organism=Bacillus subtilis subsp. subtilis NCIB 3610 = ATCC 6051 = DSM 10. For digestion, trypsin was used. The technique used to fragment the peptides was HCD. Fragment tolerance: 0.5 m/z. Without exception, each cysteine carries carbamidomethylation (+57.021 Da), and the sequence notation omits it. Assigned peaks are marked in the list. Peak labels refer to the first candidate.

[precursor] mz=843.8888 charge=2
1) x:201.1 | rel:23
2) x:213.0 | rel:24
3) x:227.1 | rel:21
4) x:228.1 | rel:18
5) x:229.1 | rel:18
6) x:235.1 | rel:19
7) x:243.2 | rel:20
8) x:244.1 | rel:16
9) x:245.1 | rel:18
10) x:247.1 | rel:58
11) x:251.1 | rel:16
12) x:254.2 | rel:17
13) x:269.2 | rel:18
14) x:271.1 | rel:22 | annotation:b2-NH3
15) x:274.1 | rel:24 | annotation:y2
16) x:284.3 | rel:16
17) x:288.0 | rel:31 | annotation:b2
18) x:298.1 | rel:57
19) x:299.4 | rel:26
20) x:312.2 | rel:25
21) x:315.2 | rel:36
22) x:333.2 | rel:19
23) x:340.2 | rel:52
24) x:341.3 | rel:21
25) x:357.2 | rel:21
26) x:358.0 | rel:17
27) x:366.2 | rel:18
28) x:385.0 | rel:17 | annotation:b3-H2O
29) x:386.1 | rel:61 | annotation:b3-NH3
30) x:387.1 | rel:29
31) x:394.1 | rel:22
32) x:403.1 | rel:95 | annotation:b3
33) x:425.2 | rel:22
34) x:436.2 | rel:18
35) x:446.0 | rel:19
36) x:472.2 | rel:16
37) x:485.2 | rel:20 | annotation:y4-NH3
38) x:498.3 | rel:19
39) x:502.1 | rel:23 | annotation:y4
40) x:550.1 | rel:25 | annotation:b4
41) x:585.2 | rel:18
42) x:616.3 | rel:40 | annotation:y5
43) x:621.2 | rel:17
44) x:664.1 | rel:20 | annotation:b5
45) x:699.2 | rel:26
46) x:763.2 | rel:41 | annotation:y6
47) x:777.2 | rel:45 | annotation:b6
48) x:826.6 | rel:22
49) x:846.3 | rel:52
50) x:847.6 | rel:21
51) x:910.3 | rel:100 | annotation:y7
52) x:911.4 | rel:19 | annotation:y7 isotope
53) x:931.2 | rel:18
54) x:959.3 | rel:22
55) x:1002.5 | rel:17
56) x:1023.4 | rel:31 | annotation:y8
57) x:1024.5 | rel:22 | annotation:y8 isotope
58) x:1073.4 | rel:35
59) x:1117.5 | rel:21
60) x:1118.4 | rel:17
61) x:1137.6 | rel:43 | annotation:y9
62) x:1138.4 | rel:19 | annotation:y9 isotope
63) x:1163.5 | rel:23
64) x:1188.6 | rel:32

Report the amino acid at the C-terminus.
Arginine [R].

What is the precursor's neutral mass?
Mass (neutral) 1685.763 Da, computed as (m/z − 1.00728) × 2.

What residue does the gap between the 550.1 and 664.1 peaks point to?
It works out to 114.0, which fits asparagine (N) (residue mass 114.0).

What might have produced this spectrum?
[Acetyl]-NMDFNLFM[Oxidation]NDIVR (99%)

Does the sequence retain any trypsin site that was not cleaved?
Missed cleavages: none.

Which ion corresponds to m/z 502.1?
m/z 502.1 is y4: the last 4 residues (DIVR), charge 1+.

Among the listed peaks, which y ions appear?
y2, y4, y5, y6, y7, y8 and y9.

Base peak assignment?
The identity of the m/z 910.3 peak is y7: the last 7 residues (FMNDIVR), charge 1+.